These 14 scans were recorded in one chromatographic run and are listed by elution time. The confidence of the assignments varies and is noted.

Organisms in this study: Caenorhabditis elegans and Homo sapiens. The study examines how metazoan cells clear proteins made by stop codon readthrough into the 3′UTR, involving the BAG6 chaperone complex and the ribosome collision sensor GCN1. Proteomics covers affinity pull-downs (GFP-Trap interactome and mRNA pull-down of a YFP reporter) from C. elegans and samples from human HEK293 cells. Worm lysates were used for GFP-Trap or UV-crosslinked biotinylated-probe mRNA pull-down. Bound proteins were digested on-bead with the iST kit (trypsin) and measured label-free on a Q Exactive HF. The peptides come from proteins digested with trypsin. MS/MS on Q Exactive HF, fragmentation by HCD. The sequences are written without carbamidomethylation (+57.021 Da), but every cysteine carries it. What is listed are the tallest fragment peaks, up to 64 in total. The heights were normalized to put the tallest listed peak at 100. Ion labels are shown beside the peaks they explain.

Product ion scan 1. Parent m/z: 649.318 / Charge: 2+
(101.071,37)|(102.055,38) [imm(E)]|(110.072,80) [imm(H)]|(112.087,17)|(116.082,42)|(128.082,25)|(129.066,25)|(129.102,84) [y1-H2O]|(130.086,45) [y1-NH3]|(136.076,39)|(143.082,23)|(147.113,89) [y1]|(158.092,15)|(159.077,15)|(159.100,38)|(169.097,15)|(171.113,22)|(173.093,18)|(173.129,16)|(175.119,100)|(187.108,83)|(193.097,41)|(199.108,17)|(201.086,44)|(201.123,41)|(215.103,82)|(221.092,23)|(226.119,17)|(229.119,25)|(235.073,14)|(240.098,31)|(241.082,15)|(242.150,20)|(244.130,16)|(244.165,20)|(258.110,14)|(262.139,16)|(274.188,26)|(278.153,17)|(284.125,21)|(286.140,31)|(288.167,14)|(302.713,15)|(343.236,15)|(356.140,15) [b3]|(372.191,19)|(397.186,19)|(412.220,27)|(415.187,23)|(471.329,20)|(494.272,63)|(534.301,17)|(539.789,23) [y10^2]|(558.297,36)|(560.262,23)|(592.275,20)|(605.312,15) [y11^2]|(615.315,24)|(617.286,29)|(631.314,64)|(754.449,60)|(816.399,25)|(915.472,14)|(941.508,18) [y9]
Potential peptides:
#1 SMHELISHGGTK as its M+1 isotope	very low, 35%
#2 TSGKFSGEELDK	very low, 15%
#3 anything else	low, 50%

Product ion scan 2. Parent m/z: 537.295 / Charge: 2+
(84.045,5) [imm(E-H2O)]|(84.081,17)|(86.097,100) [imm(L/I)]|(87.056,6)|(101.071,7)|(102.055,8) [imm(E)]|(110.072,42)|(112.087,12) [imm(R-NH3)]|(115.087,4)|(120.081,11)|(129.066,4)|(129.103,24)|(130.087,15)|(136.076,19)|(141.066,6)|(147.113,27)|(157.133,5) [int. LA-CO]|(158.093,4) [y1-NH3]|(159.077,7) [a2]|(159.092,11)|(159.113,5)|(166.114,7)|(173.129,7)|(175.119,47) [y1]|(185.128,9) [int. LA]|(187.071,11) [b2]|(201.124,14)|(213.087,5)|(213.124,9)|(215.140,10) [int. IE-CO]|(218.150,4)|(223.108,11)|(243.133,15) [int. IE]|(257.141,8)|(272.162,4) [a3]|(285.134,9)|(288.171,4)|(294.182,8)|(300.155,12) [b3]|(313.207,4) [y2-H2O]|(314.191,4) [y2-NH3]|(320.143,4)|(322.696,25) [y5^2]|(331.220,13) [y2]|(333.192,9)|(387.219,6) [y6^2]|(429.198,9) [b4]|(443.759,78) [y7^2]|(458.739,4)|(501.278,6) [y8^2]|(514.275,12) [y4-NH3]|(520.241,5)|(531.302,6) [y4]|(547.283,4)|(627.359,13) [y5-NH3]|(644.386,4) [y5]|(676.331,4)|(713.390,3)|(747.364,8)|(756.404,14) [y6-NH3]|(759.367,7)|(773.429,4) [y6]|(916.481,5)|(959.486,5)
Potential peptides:
#1 ADIELAERR as its M+1 isotope	high, 99%
Elemental formula: C44H77N15O16
Calculated monoisotopic mass: 1071.5673 Da
Source protein: STI1 domain-containing protein (hip-1, G5EE04)

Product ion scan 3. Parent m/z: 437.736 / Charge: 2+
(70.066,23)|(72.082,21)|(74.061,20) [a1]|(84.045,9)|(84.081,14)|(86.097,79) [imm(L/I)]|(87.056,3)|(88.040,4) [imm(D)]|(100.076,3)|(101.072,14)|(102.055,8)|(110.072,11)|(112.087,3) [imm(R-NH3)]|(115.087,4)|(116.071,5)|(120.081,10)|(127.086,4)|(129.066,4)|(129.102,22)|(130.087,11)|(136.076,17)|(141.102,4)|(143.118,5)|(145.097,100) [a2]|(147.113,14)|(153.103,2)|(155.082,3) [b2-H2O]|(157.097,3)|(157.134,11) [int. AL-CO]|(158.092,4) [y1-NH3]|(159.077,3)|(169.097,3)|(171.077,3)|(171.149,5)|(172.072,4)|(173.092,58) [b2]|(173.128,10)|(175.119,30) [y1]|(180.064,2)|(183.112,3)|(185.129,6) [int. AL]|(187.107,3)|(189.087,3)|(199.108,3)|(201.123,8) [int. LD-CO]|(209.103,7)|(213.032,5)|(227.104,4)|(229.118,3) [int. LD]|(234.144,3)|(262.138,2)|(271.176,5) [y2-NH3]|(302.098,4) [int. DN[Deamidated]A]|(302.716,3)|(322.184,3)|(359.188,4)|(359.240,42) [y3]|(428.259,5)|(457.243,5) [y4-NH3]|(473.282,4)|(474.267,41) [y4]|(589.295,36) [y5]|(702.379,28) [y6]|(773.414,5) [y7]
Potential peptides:
#1 TALDN[Deamidated]AIR	high, 99%
Elemental formula: C36H63N11O14
Calculated monoisotopic mass: 873.4556 Da
Source protein: Paramyosin (unc-15, P10567)

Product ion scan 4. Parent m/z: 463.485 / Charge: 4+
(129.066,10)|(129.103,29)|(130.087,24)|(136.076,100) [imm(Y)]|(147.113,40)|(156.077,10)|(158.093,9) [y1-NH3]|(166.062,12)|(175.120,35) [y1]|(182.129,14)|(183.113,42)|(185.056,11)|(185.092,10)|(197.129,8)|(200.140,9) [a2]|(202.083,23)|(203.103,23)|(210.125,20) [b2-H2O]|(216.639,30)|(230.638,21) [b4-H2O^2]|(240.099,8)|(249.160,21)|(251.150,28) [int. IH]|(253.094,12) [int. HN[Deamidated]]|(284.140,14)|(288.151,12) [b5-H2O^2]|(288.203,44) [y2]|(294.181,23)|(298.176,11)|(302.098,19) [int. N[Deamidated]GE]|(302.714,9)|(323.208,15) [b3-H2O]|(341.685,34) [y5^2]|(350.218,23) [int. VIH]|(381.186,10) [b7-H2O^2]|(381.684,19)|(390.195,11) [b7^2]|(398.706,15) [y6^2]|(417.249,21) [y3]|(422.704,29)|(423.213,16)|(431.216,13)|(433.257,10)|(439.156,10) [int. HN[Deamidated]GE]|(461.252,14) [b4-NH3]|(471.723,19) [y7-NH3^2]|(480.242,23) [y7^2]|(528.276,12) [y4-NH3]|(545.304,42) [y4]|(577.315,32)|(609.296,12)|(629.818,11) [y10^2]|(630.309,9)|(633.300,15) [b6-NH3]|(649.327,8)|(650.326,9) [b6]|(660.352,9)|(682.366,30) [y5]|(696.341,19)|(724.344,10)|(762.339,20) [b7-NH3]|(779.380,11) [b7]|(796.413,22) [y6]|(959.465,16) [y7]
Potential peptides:
#1 QVIHN[Deamidated]GEIYNHQELR	fairly high, 90%
Elemental formula: C80H123N25O26
Calculated monoisotopic mass: 1849.9071 Da
Source protein: Asparagine synthetase [glutamine-hydrolyzing] (asns-2, Q21463)

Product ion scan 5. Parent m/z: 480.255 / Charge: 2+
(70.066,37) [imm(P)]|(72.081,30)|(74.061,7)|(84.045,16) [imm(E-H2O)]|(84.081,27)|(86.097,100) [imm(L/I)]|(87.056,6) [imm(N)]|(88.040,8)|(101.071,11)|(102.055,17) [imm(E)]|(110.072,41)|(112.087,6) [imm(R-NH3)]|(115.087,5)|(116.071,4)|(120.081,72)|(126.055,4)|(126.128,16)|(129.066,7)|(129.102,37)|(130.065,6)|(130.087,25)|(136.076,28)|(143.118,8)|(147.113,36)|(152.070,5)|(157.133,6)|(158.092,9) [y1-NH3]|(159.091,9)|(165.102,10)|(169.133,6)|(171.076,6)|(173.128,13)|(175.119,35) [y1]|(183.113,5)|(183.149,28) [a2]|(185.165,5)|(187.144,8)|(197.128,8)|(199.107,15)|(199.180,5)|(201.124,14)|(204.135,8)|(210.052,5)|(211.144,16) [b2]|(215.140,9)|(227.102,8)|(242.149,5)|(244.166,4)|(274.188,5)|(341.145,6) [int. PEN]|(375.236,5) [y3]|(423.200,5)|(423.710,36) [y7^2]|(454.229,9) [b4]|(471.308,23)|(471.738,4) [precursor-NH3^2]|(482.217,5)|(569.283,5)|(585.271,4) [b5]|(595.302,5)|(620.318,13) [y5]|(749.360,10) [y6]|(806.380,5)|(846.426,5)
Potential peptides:
#1 IPENMLSR	high, 99%
Elemental formula: C40H70N12O13S
Calculated monoisotopic mass: 958.4906 Da
Source protein: EOG090X04TT (cox-15, Q22251)

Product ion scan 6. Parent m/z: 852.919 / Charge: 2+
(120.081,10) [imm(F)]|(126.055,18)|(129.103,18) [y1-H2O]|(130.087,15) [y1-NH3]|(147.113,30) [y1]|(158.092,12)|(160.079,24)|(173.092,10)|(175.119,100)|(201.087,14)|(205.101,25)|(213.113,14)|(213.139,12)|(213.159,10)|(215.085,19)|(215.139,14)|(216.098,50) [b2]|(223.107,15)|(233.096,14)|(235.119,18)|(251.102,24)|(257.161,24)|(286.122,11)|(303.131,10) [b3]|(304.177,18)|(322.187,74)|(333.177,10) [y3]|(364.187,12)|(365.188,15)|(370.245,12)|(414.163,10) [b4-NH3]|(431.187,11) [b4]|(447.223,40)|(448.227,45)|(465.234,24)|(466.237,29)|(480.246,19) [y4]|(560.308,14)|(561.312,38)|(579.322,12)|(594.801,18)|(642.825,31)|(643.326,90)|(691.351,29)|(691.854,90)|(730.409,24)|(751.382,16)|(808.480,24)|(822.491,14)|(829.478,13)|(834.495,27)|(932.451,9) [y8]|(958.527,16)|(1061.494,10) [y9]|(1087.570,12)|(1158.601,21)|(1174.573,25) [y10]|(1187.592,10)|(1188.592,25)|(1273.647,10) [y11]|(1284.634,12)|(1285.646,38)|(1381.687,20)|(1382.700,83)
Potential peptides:
#1 TNSQVLESDHIFGEK as its M+1 isotope	fairly high, 90%
Elemental formula: C73H114N20O27
Calculated monoisotopic mass: 1702.8162 Da
Source protein: UDP-Glucose Glycoprotein glucosylTransferase (uggt-1, Q9GPA0)

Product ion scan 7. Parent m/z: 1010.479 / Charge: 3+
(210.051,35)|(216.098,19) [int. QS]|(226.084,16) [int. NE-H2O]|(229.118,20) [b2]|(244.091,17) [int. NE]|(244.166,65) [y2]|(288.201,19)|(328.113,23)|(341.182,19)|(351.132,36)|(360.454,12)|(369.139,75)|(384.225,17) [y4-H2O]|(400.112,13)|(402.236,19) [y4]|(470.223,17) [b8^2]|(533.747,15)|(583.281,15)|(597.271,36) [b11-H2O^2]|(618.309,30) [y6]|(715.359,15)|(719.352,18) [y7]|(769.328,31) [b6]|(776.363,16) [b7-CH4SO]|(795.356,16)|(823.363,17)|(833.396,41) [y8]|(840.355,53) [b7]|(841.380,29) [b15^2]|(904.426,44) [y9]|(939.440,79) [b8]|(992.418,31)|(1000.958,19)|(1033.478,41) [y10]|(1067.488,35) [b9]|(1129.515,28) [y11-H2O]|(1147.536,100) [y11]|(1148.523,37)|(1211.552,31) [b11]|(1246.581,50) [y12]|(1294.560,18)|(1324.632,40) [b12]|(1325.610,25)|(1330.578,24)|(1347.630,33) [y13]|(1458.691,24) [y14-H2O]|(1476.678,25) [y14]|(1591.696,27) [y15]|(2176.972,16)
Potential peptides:
#1 EVHM[Oxidation]QQAVQSGILDETVNEANTSEGTPK as its M+1 isotope	fairly high, 95%
Elemental formula: C124H202N36O50S
Calculated monoisotopic mass: 3027.4091 Da
Source protein: Phospholipase (pld-1, G5EDU3)

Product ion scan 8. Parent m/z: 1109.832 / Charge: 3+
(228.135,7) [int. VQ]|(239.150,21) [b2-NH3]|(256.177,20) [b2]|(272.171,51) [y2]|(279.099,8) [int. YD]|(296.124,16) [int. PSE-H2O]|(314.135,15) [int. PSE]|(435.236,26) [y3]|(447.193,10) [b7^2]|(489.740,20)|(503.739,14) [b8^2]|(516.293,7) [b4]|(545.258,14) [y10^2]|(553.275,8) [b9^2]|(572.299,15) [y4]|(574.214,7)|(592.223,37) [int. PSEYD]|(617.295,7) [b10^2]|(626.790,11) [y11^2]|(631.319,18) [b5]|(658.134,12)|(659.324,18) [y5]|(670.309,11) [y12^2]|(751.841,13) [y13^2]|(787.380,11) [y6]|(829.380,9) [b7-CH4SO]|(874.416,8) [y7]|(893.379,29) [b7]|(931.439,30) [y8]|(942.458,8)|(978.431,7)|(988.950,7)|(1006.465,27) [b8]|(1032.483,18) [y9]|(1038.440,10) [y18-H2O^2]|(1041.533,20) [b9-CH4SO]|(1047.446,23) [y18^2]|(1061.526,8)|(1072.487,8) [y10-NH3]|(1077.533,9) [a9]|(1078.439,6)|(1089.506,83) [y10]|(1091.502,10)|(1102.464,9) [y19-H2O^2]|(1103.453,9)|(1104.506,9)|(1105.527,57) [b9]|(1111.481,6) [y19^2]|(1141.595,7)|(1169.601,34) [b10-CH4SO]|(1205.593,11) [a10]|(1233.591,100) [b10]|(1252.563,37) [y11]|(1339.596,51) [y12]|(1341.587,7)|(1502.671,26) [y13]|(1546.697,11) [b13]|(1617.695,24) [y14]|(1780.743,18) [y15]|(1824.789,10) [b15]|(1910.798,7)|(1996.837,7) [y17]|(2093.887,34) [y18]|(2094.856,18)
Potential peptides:
#1 VRPYDM[Oxidation]DIVQPSEYDYSYGTGSQSHYPR as its M+1 isotope	high, 99%
Elemental formula: C146H208N38O50S
Calculated monoisotopic mass: 3325.4622 Da
Source protein: Protein tweety homolog (CELE_M28.8, Q21574)

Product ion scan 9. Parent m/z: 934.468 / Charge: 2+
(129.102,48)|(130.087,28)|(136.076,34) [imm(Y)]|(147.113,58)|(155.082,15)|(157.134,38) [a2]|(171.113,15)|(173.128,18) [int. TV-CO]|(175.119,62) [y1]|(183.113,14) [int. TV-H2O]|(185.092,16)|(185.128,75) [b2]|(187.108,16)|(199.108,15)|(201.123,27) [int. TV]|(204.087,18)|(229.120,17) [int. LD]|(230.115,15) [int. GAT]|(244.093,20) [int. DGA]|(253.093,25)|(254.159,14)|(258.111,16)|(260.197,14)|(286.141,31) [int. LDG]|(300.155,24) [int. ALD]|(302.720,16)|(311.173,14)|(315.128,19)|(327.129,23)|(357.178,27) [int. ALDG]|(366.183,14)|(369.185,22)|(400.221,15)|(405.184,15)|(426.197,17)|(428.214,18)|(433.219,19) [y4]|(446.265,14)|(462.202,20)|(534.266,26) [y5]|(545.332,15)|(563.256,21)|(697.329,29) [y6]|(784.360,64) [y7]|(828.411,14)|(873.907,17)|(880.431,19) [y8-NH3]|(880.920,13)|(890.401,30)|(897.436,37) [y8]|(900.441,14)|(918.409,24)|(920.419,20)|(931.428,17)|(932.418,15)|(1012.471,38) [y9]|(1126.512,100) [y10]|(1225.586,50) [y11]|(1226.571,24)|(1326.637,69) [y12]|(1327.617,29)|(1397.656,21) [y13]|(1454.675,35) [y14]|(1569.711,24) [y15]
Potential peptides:
#1 IALDGATVNDISYTSNGR as its M+1 isotope	high, 99%
Elemental formula: C78H127N23O30
Calculated monoisotopic mass: 1865.9119 Da
Source protein: Nucleoporin_N domain-containing protein (npp-8, Q95Y15)

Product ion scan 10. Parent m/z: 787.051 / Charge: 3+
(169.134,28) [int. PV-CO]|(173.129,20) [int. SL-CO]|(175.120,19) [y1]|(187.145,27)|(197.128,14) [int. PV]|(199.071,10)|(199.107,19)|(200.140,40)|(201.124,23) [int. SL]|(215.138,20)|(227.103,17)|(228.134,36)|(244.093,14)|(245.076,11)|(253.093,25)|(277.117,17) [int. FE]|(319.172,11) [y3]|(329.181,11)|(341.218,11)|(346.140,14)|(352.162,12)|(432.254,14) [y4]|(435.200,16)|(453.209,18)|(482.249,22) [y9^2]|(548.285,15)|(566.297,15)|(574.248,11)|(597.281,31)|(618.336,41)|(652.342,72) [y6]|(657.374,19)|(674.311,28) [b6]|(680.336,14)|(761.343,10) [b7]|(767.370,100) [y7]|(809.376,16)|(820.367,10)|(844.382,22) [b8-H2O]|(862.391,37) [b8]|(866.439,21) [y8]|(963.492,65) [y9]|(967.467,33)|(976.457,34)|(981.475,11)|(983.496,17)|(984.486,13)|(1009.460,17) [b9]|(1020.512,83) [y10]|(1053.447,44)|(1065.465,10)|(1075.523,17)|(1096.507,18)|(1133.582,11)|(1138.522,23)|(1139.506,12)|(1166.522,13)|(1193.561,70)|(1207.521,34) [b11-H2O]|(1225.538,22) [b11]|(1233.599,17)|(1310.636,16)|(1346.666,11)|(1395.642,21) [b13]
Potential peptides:
#1 ERTTADSTFESLGPVN[Deamidated]GYLSGR as its M+1 isotope	fairly high, 90%
Elemental formula: C100H156N28O38
Calculated monoisotopic mass: 2357.1135 Da

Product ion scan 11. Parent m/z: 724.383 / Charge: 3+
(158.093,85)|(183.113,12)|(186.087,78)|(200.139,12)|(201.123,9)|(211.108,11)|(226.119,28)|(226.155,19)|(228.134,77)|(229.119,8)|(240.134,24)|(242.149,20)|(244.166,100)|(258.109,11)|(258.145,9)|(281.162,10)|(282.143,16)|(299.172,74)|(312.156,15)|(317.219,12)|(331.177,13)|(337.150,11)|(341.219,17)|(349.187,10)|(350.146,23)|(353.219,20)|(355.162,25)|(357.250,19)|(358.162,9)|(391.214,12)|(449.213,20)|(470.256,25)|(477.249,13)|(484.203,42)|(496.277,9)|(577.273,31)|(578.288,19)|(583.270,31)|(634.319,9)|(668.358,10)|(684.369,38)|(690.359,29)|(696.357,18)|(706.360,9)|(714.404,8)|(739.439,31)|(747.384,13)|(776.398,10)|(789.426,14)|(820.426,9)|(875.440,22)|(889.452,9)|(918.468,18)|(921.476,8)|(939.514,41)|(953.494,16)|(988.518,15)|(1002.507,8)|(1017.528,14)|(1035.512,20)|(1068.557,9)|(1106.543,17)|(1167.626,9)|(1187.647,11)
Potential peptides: unidentified

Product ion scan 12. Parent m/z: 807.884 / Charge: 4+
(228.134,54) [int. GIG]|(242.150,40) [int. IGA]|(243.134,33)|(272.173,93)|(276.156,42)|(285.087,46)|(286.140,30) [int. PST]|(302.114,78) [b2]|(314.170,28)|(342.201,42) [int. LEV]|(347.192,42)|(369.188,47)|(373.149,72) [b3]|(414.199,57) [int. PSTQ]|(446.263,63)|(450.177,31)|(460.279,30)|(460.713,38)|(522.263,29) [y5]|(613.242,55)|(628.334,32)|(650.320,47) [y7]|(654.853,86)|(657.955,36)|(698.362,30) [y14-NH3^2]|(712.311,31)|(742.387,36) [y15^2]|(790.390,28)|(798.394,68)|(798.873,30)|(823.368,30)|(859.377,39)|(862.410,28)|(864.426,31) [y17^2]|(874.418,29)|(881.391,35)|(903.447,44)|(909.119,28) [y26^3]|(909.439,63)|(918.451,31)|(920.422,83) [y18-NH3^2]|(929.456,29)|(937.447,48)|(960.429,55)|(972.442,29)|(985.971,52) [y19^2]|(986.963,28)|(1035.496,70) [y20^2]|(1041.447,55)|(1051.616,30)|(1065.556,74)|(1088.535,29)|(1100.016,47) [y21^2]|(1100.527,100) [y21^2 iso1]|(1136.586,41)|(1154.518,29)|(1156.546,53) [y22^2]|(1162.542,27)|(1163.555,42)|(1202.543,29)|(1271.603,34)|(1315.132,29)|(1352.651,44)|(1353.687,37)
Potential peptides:
#1 WDAEPSTQLEVNEEDAGRIEHGIGAFGGNK as its M+2 isotope	medium, 80%
#2 WDAEPSTQ[Deamidated]LEVNEEDAGRIEHGIGAFGGNK as its M+1 isotope	very low, 10%
Source protein: Tetraspanin (tsp-8, Q19983)

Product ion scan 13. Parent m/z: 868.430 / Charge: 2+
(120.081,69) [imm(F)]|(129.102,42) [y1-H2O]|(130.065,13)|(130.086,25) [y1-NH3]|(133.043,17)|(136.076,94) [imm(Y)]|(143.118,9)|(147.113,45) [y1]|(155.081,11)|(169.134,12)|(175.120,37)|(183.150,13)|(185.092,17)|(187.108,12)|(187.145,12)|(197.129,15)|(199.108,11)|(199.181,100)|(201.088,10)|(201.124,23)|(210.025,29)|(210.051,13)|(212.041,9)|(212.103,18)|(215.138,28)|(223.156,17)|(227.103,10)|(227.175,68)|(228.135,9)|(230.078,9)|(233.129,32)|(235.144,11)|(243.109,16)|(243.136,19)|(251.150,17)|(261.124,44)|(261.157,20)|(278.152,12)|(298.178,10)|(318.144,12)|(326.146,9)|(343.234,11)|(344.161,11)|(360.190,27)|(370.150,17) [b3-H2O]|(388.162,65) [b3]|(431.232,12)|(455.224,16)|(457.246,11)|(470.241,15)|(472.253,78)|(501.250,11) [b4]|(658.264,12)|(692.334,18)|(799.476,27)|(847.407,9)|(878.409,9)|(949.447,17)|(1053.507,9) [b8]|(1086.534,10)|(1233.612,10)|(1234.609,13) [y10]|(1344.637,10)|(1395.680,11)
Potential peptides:
#1 SYHIFYQ[Deamidated]IYSDAVK as its M+1 isotope	very low, 15%
#2 SYHIFYQIYSDAVK as its M+2 isotope	very low, 10%
#3 anything else	medium, 75%

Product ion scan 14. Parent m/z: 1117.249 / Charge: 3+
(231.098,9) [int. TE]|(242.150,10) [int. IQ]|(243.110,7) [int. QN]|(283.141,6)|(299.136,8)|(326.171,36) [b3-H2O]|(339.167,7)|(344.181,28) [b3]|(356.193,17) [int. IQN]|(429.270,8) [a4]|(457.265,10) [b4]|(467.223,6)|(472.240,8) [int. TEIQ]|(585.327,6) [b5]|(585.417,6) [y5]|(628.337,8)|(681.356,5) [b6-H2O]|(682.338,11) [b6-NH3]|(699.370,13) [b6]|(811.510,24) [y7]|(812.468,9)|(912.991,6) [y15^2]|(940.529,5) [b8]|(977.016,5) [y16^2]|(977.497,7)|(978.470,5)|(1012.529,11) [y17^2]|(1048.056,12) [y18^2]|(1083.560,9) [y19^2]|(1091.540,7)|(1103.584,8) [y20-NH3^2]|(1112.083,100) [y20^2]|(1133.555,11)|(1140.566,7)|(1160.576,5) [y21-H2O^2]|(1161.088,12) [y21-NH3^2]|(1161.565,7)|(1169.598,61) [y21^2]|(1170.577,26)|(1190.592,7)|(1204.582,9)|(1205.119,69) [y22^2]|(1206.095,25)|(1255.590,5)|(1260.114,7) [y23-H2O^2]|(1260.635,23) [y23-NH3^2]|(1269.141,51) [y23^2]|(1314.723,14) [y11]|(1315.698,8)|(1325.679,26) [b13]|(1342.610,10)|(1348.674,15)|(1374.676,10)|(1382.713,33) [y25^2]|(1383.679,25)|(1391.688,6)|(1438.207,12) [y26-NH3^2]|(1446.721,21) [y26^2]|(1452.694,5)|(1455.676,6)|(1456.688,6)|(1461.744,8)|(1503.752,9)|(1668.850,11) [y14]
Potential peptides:
#1 ITEIQNLQAN[Deamidated]GAAAQRPEQPNYEPELLALR as its M+1 isotope	fairly high, 90%
Elemental formula: C145H234N42O49
Calculated monoisotopic mass: 3347.7110 Da
Source protein: DUF4476 domain-containing protein (CELE_R148.3, Q8ITY8)